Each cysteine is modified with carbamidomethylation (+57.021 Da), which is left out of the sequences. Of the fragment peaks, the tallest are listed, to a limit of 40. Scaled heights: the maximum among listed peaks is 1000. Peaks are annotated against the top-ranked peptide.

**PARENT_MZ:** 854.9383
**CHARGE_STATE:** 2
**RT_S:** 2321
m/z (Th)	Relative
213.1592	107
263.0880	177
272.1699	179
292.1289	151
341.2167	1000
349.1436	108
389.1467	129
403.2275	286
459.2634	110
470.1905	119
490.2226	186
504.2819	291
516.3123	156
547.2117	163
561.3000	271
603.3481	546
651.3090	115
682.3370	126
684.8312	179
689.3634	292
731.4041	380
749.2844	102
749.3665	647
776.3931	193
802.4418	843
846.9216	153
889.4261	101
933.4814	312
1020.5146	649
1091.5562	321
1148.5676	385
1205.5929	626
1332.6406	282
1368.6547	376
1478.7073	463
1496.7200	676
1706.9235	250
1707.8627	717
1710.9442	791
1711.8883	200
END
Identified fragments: 403.2275 -> y3 +LDR; 516.3123 -> y4 +I; 603.3481 -> y5 +S; 731.4041 -> y6 +Q; 802.4418 -> y7 +A; 933.4814 -> y8 +M; 1020.5146 -> y9 +S; 1091.5562 -> y10 +A; 1148.5676 -> y11 +G; 1205.5929 -> y12 +G; 1368.6547 -> y13 +Y; 684.8312 -> y13++; 1496.7200 -> y14 +Q; 213.1592 -> b2 +VL; 341.2167 -> b3 +Q; 504.2819 -> b4 +Y; 561.3000 -> b5 +G; 689.3634 -> b7 +GA; 776.3931 -> b8 +S; 1478.7073 -> y14-H2O; 889.4261 -> b9-H2O; 292.1289 -> internal QY
Best hit: VLQYGGASMAQSILDR - firm, 99%
Modified residues: none | Calculated monoisotopic mass: 1707.8614 Da | Share of listed intensity explained: 65% | Bond coverage: 12 of 15 | Species: Caulobacter vibrioides | Measured neutral mass: 1707.862 Da

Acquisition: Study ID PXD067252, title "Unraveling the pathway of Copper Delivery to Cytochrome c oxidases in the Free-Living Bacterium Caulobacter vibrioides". The sample was prepared from Caulobacter vibrioides NA1000. Sample details: strain: NA1000; material: whole cells. Protease for the digest: trypsin. The experiment used timsTOF Pro as its mass spectrometer.